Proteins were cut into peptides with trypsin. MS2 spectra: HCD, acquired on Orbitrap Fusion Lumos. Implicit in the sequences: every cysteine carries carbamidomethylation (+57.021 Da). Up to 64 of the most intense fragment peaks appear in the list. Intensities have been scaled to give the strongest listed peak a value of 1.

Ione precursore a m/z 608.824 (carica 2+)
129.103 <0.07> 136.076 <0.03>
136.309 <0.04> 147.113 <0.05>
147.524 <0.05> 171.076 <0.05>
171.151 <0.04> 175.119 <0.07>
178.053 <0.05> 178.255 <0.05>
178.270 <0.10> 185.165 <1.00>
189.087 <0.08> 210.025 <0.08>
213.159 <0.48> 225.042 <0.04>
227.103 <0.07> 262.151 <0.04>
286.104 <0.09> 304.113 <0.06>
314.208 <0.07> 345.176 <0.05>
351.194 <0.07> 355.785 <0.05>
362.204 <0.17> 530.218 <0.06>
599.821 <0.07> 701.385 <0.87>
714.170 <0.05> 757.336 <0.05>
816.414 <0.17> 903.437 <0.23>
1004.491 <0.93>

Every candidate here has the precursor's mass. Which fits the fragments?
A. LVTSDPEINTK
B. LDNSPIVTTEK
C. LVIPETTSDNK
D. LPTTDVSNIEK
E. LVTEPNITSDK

LVTSDPEINTK, candidate A. In terms of matched b and y ions, the counts are 9 for A, 1 for B, 3 for C, 1 for D and 5 for E.

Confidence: near certain, 99%
Matched peaks:
- 129.103: y1-18
- 147.113: y1
- 171.076: int. TS-18
- 185.165: a2
- 189.087: int. TS
- 213.159: b2
- 227.103: int. PE
- 286.104: int. TSD-18
- 304.113: int. TSD
- 314.208: b3
- 345.176: y3-17
- 351.194: y6(2+)
- 362.204: y3
- 599.821: p-18(2+)
- 701.385: y6
- 816.414: y7
- 903.437: y8
- 1004.491: y9